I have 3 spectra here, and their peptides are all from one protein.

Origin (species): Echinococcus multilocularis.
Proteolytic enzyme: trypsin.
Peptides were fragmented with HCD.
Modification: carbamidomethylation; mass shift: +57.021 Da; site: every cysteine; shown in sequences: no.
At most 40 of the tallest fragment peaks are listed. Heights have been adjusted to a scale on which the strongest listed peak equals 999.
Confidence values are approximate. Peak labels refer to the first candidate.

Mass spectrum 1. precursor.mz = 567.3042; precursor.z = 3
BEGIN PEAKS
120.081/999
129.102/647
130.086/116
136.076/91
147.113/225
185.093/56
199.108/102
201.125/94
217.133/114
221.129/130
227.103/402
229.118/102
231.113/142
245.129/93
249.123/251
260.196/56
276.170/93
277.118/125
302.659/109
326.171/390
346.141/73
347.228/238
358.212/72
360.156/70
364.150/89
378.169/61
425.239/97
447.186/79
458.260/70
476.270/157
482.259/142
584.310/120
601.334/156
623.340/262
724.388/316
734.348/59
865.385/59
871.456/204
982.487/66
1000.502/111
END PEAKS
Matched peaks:
120.081	immonium F
129.102	y1-H2O
130.086	y1-NH3
147.113	y1
199.108	int PE-CO
201.125	int SI
221.129	int FT-CO
227.103	int PE
229.118	int EV
231.113	int FT-H2O
249.123	int FT
260.196	y2
276.170	b2
277.118	int EF
326.171	int PEV
346.141	int FES-H2O
347.228	y3
364.150	int FES
425.239	int PEVV
458.260	y4-H2O
476.270	y4
584.310	b5-NH3
601.334	b5
623.340	y5
724.388	y6
871.456	y7
982.487	y8-H2O
1000.502	y8
Peptide call: FKPEVVEFTFESIK
Probability correct: 99%

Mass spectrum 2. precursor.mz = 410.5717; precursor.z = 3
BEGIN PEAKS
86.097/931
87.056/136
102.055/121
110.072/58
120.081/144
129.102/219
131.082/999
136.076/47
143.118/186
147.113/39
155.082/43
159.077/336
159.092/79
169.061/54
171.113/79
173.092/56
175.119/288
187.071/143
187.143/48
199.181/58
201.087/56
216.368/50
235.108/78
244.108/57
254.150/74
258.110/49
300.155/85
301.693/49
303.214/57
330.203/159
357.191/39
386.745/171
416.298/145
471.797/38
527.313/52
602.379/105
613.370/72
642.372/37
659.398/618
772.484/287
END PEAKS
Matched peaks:
86.097	immonium L/I
102.055	immonium E
131.082	a2
143.118	int GI-CO
159.077	b2
159.092	immonium W
169.061	int EG-H2O
171.113	int GI
173.092	int AE-CO
175.119	y1
187.071	int EG
201.087	int AE
244.108	int GW
258.110	int AEG
300.155	int EGI
301.693	y4++
303.214	y2
330.203	y5++
357.191	int IGW
386.745	y6++
416.298	y3
471.797	y8++
527.313	y9-H2O++
602.379	y4
642.372	y5-NH3
659.398	y5
772.484	y6
Peptide call: SAEGIIGWLKR
Probability correct: 99%

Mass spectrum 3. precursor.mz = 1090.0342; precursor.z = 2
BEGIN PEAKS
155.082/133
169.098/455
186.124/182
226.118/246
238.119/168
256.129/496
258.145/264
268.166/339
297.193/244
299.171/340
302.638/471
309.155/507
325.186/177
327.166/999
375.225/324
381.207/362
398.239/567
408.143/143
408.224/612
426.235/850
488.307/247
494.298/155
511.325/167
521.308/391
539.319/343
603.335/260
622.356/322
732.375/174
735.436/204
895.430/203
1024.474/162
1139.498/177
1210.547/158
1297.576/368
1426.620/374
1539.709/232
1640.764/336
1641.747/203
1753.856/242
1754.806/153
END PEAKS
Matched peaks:
155.082	int GP
169.098	int PA
226.118	int GPA
238.119	b3-H2O
256.129	b3
258.145	y2-H2O
268.166	int PAV
299.171	a4
309.155	b4-H2O
325.186	int GPAV
327.166	b4
375.225	y3
398.239	a5
408.143	int DEY
408.224	b5-H2O
426.235	b5
488.307	y4
511.325	a6
521.308	b6-H2O
539.319	b6
603.335	y5
622.356	b7-H2O
732.375	y6
735.436	b8-H2O
895.430	y7
1024.474	y8
1139.498	y9
1210.547	y10
1297.576	y11
1426.620	y12
1539.709	y13
1640.764	y14
1753.856	y15
Peptide call: TGPAVLTIESADEYEDIVEK
Probability correct: 99%

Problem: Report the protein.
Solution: Protein disulfide-isomerase (EmuJ_000094600, A0A087VY02).

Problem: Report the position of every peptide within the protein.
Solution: SAEGIIGWLKR (117-127), TGPAVLTIESADEYEDIVEK (129-148), FKPEVVEFTFESIK (323-336).

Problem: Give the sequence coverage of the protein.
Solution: 8% of the sequence (45 out of 530 residues).